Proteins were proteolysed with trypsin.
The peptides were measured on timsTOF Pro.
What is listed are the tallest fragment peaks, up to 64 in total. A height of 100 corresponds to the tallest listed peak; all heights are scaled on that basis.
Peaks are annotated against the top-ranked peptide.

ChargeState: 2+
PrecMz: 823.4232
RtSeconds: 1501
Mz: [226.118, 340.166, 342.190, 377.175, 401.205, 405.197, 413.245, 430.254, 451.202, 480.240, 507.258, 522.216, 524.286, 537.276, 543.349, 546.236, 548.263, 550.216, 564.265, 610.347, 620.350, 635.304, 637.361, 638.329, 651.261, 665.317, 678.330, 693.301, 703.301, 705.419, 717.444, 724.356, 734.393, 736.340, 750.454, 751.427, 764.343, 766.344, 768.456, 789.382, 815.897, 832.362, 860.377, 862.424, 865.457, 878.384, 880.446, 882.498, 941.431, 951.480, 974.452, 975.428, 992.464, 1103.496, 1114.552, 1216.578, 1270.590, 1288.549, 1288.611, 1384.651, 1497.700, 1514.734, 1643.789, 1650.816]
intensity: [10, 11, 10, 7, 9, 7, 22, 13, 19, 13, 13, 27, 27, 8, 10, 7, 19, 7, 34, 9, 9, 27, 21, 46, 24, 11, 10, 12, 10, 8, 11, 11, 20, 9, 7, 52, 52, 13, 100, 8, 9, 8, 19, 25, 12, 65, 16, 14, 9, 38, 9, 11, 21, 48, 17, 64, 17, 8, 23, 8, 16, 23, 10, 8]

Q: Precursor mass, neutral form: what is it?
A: The expression (m/z − 1.00728) × 2 evaluates to 1644.832 Da.

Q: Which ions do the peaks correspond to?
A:
543.349 y5
768.456 y7 +PQ
882.498 y8 +N
401.205 b4
564.265 b5 +Y
635.304 b6 +A
764.343 b7 +E
878.384 b8 +N
975.428 b9 +P
1103.496 b10 +Q
1216.578 b11 +I
1514.734 b14 +ANL
413.245 y4-NH3
751.427 y7-NH3
860.377 b8-H2O
1270.590 b12-NH3
1384.651 b13-NH3
1497.700 b14-NH3
226.118 int(PQ)
637.361 int(PQIANL)

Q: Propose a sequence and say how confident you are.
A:
#1 ITDAYAENPQIANLL, confident, 99%

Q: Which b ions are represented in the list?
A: b4, b5, b6, b7, b8, b9, b10, b11 and b14.